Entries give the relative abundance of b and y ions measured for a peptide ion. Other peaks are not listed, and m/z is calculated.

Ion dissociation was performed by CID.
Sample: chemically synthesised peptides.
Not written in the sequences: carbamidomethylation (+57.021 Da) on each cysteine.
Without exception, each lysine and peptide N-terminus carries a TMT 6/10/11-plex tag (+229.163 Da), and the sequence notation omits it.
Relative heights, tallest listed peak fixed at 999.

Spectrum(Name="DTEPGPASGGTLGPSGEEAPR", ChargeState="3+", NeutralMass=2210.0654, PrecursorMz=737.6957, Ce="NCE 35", ms2=[(272.172, 107, "y2"), (343.209, 71, "y3"), (345.197, 12, "b1"), (421.704, 143, "y8^2+"), (446.245, 24, "b2"), (450.215, 71, "y9^2+"), (472.251, 48, "y4"), (506.757, 59, "y10^2+"), (557.280, 59, "y11^2+"), (575.287, 511, "b3"), (585.791, 24, "y12^2+"), (601.294, 48, "y5"), (614.302, 24, "y13^2+"), (658.315, 166, "y6"), (693.336, 71, "y15^2+"), (729.362, 119, "b5"), (745.348, 24, "y7"), (818.900, 24, "y18^2+"), (842.400, 654, "y8"), (883.421, 24, "y19^2+"), (897.452, 119, "b7"), (899.422, 999, "y9"), (933.945, 36, "y20^2+"), (984.484, 71, "b8"), (1012.506, 71, "y10"), (1041.505, 36, "b9"), (1098.526, 12, "b10"), (1199.574, 48, "b11"), (1227.596, 12, "y13"), (1312.658, 48, "b12"), (1314.628, 24, "y14"), (1369.680, 48, "b13")])

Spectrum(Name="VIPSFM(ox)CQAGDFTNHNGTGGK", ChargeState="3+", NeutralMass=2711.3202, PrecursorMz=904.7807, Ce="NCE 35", ms2=[(329.239, 357, "b1"), (376.276, 143, "y1"), (433.297, 143, "y2"), (442.323, 856, "b2"), (450.248, 214, "y7^2+"), (490.319, 428, "y3"), (507.270, 143, "y8^2+"), (557.794, 143, "y9^2+"), (591.366, 214, "y4"), (626.407, 143, "b4"), (631.328, 785, "y10^2+"), (648.388, 714, "y5"), (688.841, 71, "y11^2+"), (717.352, 214, "y12^2+"), (752.871, 143, "y13^2+"), (762.431, 856, "y6"), (773.476, 214, "b5"), (896.915, 71, "y15^2+"), (920.511, 143, "b6"), (970.433, 71, "y16^2+"), (975.956, 285, "b15^2+"), (1013.533, 214, "y8"), (1032.977, 357, "b16^2+"), (1061.488, 71, "b17^2+"), (1080.542, 143, "b7"), (1087.483, 71, "y18^2+"), (1112.012, 143, "b18^2+"), (1114.580, 214, "y9"), (1136.010, 999, "y19^2+"), (1192.552, 214, "y20^2+"), (1208.600, 143, "b8"), (1261.649, 143, "y10"), (1279.638, 285, "b9"), (1433.697, 143, "y12"), (1451.686, 285, "b11")])

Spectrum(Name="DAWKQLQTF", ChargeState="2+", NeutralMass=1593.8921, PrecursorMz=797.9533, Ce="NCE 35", ms2=[(345.197, 239, "b1"), (416.234, 109, "b2"), (480.289, 98, "b4^2+"), (544.319, 315, "b5^2+"), (600.861, 695, "b6^2+"), (602.314, 163, "b3"), (636.335, 11, "y5"), (664.890, 999, "b7^2+"), (715.414, 945, "b8^2+"), (959.571, 109, "b4"), (993.593, 152, "y6"), (1087.630, 98, "b5"), (1179.672, 98, "y7"), (1200.714, 109, "b6"), (1250.709, 217, "y8"), (1328.773, 22, "b7")])

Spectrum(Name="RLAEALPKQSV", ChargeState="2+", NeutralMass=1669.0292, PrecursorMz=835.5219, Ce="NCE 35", ms2=[(386.271, 140, "b1"), (499.355, 30, "b2"), (570.393, 90, "b3"), (669.437, 210, "b8^2+"), (690.435, 60, "y4"), (699.435, 420, "b4"), (733.466, 529, "b9^2+"), (770.472, 170, "b5"), (776.982, 400, "b10^2+"), (787.488, 999, "y5"), (883.556, 470, "b6"), (900.572, 120, "y6"), (971.609, 430, "y7"), (980.609, 20, "b7"), (1100.651, 60, "y8"), (1171.688, 90, "y9"), (1284.772, 170, "y10"), (1337.867, 10, "b8")])

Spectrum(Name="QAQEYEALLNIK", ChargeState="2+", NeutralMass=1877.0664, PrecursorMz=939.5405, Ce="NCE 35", ms2=[(358.229, 500, "b1"), (376.276, 849, "y1"), (429.266, 340, "b2"), (489.360, 529, "y2"), (557.324, 519, "b3"), (603.403, 999, "y3"), (686.367, 979, "b4"), (716.487, 899, "y4"), (829.571, 559, "y5"), (849.430, 509, "b5"), (900.608, 819, "y6"), (978.473, 929, "b6"), (1029.651, 460, "y7"), (1049.510, 919, "b7"), (1162.594, 949, "b8"), (1192.714, 649, "y8"), (1275.678, 649, "b9"), (1321.756, 330, "y9"), (1389.721, 440, "b10"), (1449.815, 240, "y10"), (1502.805, 470, "b11"), (1520.852, 529, "y11")])

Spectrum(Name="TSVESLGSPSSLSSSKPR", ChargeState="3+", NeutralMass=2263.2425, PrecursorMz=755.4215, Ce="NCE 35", ms2=[(272.172, 100, "y2"), (315.218, 20, "y3^2+"), (331.218, 90, "b1"), (402.250, 40, "y5^2+"), (418.250, 120, "b2"), (445.766, 50, "y6^2+"), (502.309, 80, "y7^2+"), (517.318, 170, "b3"), (545.825, 100, "y8^2+"), (589.341, 50, "y9^2+"), (629.430, 30, "y3"), (637.867, 999, "y10^2+"), (646.361, 430, "b4"), (681.383, 170, "y11^2+"), (709.894, 380, "y12^2+"), (716.462, 180, "y4"), (733.393, 400, "b5"), (766.436, 60, "y13^2+"), (803.494, 190, "y5"), (809.952, 460, "y14^2+"), (846.477, 220, "b6"), (874.473, 320, "y15^2+"), (890.526, 480, "y6"), (903.498, 280, "b7"), (924.007, 150, "y16^2+"), (967.523, 340, "y17^2+"), (990.531, 629, "b8"), (997.046, 320, "b16^2+"), (1003.610, 170, "y7"), (1045.573, 220, "b17^2+"), (1090.642, 110, "y8"), (1174.615, 30, "b10"), (1177.674, 90, "y9"), (1261.647, 30, "b11"), (1274.727, 320, "y10"), (1361.759, 40, "y11"), (1374.731, 20, "b12"), (1418.780, 100, "y12"), (1461.763, 10, "b13"), (1618.896, 10, "y14")])

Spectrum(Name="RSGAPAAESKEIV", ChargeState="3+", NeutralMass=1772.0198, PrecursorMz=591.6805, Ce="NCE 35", ms2=[(301.185, 91, "b4^2+"), (349.711, 91, "b5^2+"), (385.230, 182, "b6^2+"), (420.748, 272, "b7^2+"), (473.303, 91, "b2"), (485.269, 590, "b8^2+"), (528.785, 182, "b9^2+"), (530.325, 45, "b3"), (538.313, 182, "y8^2+"), (601.362, 91, "b4"), (694.385, 45, "y12^2+"), (698.415, 45, "b5"), (707.414, 272, "b10^2+"), (717.471, 91, "y4"), (769.452, 91, "b6"), (771.936, 999, "b11^2+"), (804.503, 272, "y5"), (828.478, 136, "b12^2+"), (840.489, 91, "b7"), (933.545, 91, "y6"), (969.531, 45, "b8"), (1004.583, 45, "y7")])

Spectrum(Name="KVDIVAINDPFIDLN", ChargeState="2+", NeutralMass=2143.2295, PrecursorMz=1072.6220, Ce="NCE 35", ms2=[(474.256, 80, "y4"), (587.428, 140, "b1"), (599.402, 70, "b7^2+"), (656.424, 90, "b8^2+"), (686.497, 40, "b2"), (713.937, 999, "b9^2+"), (718.377, 230, "y6"), (801.523, 240, "b3"), (833.404, 20, "y7"), (835.998, 360, "b11^2+"), (914.608, 110, "b4"), (947.447, 20, "y8"), (950.053, 110, "b13^2+"), (1006.595, 40, "b14^2+"), (1013.676, 250, "b5"), (1084.713, 90, "b6"), (1131.568, 10, "y10"), (1197.797, 150, "b7"), (1230.636, 10, "y11"), (1311.840, 60, "b8"), (1343.721, 20, "y12"), (1426.867, 340, "b9"), (1458.747, 20, "y13"), (1670.988, 10, "b11")])

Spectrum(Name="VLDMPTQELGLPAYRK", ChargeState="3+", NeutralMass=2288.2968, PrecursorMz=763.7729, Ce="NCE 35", ms2=[(329.239, 80, "b1"), (376.276, 60, "y1"), (432.269, 50, "y5^2+"), (442.323, 60, "b2"), (488.811, 10, "y6^2+"), (517.321, 40, "y7^2+"), (557.350, 559, "b3"), (573.863, 280, "y8^2+"), (638.385, 30, "y9^2+"), (688.390, 250, "b4"), (695.440, 20, "y3"), (702.414, 40, "y10^2+"), (752.938, 20, "y11^2+"), (785.443, 20, "b5"), (801.464, 310, "y12^2+"), (863.530, 320, "y5"), (866.984, 999, "y13^2+"), (886.491, 60, "b6"), (924.498, 170, "y14^2+"), (957.521, 50, "b15^2+"), (976.614, 30, "y6"), (981.040, 310, "y15^2+"), (1014.549, 60, "b7"), (1033.636, 140, "y7"), (1143.592, 80, "b8"), (1146.720, 40, "y8"), (1256.676, 10, "b9"), (1275.762, 20, "y9"), (1313.697, 40, "b10"), (1426.781, 30, "b11"), (1601.921, 20, "y12")])

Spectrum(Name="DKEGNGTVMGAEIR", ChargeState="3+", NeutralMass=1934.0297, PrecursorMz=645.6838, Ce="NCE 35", ms2=[(288.203, 280, "y2"), (345.197, 60, "b1"), (351.731, 20, "b2^2+"), (416.252, 100, "b3^2+"), (444.763, 30, "b4^2+"), (488.283, 40, "y4"), (501.785, 120, "b5^2+"), (530.295, 70, "b6^2+"), (545.304, 70, "y5"), (580.819, 140, "b7^2+"), (617.298, 40, "y12^2+"), (630.353, 250, "b8^2+"), (676.345, 90, "y6"), (695.874, 120, "b9^2+"), (702.455, 40, "b2"), (724.384, 240, "b10^2+"), (759.903, 300, "b11^2+"), (775.413, 70, "y7"), (795.927, 190, "y13^2+"), (824.424, 999, "b12^2+"), (831.498, 20, "b3"), (876.461, 30, "y8"), (880.966, 140, "b13^2+"), (888.519, 90, "b4"), (933.482, 50, "y9"), (1047.525, 10, "y10"), (1104.547, 40, "y11"), (1233.589, 10, "y12"), (1259.700, 10, "b8")])

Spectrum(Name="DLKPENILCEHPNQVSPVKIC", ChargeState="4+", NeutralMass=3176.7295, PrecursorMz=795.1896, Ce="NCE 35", ms2=[(345.197, 160, "b1"), (408.273, 80, "b3^2+"), (423.259, 40, "y5^2+"), (458.281, 20, "b2"), (466.775, 10, "y6^2+"), (521.321, 80, "b5^2+"), (578.342, 100, "b6^2+"), (580.339, 30, "y8^2+"), (599.638, 10, "y13^3+"), (603.331, 190, "b11^3+"), (634.884, 110, "b7^2+"), (635.682, 50, "b12^3+"), (637.360, 20, "y9^2+"), (649.390, 150, "y3"), (673.696, 519, "b13^3+"), (675.027, 20, "y15^3+"), (685.887, 290, "y10^2+"), (691.426, 300, "b8^2+"), (713.041, 30, "y16^3+"), (716.382, 999, "b14^3+"), (748.459, 160, "y4"), (749.405, 889, "b15^3+"), (754.416, 180, "y11^2+"), (771.442, 130, "b9^2+"), (778.416, 320, "b16^3+"), (810.767, 30, "b17^3+"), (815.539, 70, "b3"), (818.938, 10, "y12^2+"), (835.963, 689, "b10^2+"), (843.789, 30, "b18^3+"), (845.512, 619, "y5"), (898.953, 30, "y13^2+"), (904.492, 959, "b11^2+"), (907.492, 60, "y19^3+"), (912.592, 40, "b4"), (932.544, 729, "y6"), (945.187, 70, "y20^3+"), (953.019, 30, "b12^2+"), (955.495, 60, "y14^2+"), (962.875, 60, "b19^3+"), (1000.570, 130, "b20^3+"), (1012.037, 30, "y15^2+"), (1031.612, 220, "y7"), (1041.635, 30, "b5"), (1069.058, 60, "y16^2+"), (1074.070, 40, "b14^2+"), (1123.604, 40, "b15^2+"), (1133.580, 10, "y17^2+"), (1159.671, 100, "y8"), (1167.120, 30, "b16^2+"), (1182.106, 90, "y18^2+"), (1268.761, 20, "b7"), (1273.714, 40, "y9"), (1360.735, 20, "y19^2+"), (1370.766, 70, "y10"), (1381.846, 30, "b8"), (1670.919, 20, "b10")])

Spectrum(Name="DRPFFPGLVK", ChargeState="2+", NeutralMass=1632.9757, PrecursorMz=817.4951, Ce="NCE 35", ms2=[(345.197, 110, "b1"), (376.276, 350, "y1"), (475.344, 100, "y2"), (501.298, 170, "b2"), (523.785, 20, "b7^2+"), (580.327, 50, "b8^2+"), (588.428, 50, "y3"), (629.861, 50, "b9^2+"), (645.450, 999, "y4"), (742.502, 460, "y5"), (745.419, 60, "b4"), (889.571, 90, "y6"), (892.488, 140, "b5"), (989.541, 20, "b6"), (1036.639, 40, "y7"), (1046.562, 40, "b7"), (1133.692, 480, "y8"), (1159.646, 70, "b8"), (1258.715, 190, "b9"), (1289.793, 60, "y9")])

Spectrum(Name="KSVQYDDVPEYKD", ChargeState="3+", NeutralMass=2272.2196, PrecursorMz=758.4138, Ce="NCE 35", ms2=[(337.734, 20, "b2^2+"), (387.268, 40, "b3^2+"), (440.734, 100, "y5^2+"), (451.297, 130, "b4^2+"), (490.269, 10, "y6^2+"), (491.303, 60, "y2"), (532.829, 70, "b5^2+"), (547.782, 10, "y7^2+"), (587.428, 30, "b1"), (590.342, 859, "b6^2+"), (605.295, 10, "y8^2+"), (647.856, 999, "b7^2+"), (654.366, 120, "y3"), (674.460, 40, "b2"), (686.827, 40, "y9^2+"), (697.390, 310, "b8^2+"), (745.916, 30, "b9^2+"), (773.529, 30, "b3"), (783.409, 40, "y4"), (810.438, 70, "b10^2+"), (880.461, 500, "y5"), (891.969, 40, "b11^2+"), (901.587, 40, "b4"), (979.530, 190, "y6"), (1064.651, 20, "b5"), (1094.557, 260, "y7"), (1179.677, 10, "b6"), (1209.584, 60, "y8"), (1294.704, 40, "b7"), (1372.647, 20, "y9"), (1393.773, 60, "b8")])